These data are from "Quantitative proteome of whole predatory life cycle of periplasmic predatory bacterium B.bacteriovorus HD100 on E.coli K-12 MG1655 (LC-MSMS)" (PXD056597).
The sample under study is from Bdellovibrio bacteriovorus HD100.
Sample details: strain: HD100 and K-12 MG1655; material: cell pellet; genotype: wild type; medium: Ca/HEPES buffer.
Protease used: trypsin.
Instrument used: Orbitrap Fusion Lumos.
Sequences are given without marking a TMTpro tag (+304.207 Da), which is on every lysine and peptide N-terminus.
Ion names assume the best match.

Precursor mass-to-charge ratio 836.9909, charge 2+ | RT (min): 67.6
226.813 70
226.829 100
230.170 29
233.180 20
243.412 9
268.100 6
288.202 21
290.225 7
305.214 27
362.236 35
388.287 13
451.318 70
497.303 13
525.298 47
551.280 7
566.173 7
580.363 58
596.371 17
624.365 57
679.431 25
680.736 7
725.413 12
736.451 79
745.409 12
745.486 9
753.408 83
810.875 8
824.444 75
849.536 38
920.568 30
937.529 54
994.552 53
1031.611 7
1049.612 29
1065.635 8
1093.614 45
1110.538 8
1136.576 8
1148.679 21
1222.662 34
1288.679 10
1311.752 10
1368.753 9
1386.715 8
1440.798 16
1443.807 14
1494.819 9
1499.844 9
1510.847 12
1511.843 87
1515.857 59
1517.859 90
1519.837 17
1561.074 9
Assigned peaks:
305.214 → cleaved tag
362.236 → b1
451.318 → y1
497.303 → a2
525.298 → b2
580.363 → y2
596.371 → a3
624.365 → b3
679.431 → y3
725.413 → a4
736.451 → y4
753.408 → b4
824.444 → b5
849.536 → y5
920.568 → y6
937.529 → b6
994.552 → b7
1031.611 → y7-H2O
1049.612 → y7
1093.614 → b8
1148.679 → y8
1222.662 → b9
1311.752 → y9
Possible peptides:
1) GYVEALGVEK | 99%
Formula: C64[13C]14H127N13[15N]4O22
Error: -1.2 ppm
Matched intensity: 57%
Bonds covered: 9 of 9
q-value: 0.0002
Source protein: Chemotaxis protein (cheW, Q6MQA0)
Protein positions: 92-101
Taxon: Bdellovibrio bacteriovorus
Order not shown by the fragments: none